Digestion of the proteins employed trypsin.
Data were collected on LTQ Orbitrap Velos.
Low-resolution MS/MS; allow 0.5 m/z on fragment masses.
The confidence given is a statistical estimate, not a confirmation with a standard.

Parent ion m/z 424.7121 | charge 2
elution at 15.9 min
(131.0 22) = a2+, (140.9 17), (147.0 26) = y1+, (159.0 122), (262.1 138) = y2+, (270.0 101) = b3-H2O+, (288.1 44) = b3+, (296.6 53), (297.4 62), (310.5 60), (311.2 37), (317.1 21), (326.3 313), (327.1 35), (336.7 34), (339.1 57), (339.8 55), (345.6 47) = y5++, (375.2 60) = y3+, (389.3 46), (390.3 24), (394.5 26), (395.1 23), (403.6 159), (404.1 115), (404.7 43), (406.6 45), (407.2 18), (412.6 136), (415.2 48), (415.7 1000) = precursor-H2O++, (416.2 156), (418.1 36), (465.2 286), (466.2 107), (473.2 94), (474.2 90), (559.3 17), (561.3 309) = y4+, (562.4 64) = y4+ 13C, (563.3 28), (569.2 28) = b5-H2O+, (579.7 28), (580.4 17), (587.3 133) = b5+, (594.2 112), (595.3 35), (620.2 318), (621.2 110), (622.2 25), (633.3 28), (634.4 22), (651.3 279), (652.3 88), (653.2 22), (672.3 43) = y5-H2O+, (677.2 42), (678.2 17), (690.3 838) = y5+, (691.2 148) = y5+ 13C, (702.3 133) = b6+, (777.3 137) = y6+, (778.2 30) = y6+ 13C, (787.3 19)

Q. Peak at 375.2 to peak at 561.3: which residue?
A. Gap of 186.1 observed, consistent with residue mass 186.1 for tryptophan (W).

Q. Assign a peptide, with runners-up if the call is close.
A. ASEWLDK (confidence 99%)

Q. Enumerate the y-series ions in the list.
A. y1, y2, y3, y4, y5 and y6.

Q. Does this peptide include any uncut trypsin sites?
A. Count: 0.